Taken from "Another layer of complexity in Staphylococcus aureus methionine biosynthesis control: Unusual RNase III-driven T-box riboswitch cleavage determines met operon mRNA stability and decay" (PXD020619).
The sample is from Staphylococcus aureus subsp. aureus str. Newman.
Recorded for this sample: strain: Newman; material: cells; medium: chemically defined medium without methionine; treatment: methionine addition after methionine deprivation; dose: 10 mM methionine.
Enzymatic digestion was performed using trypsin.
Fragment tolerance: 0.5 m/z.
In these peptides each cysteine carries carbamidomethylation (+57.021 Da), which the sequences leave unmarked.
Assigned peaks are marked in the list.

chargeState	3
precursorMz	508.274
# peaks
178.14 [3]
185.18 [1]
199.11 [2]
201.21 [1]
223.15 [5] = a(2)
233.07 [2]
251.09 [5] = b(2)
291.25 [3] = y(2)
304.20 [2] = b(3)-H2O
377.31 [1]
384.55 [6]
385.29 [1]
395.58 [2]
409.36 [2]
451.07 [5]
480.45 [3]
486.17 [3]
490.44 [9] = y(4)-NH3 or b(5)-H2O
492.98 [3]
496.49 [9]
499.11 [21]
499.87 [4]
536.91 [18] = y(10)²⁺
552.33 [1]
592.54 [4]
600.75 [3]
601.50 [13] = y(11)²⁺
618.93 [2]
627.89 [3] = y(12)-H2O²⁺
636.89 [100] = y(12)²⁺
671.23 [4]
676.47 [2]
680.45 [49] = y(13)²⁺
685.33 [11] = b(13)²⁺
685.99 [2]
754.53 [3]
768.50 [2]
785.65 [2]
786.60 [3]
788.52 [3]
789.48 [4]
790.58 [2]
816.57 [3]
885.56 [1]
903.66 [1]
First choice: YSAEGPQGLLTDK[+8.0142]K[+8.0142] - 99%
Modified residues: a heavy SILAC label on K13 and a heavy SILAC label on K14
Calculated mass: 1521.8010 Da
Explained intensity: 66%
Bond coverage: 6 of 13
Protein: FMN-dependent NADH:quinone oxidoreductase (azoR, Q932K5)
Location: 124-137
Taxon: Staphylococcus aureus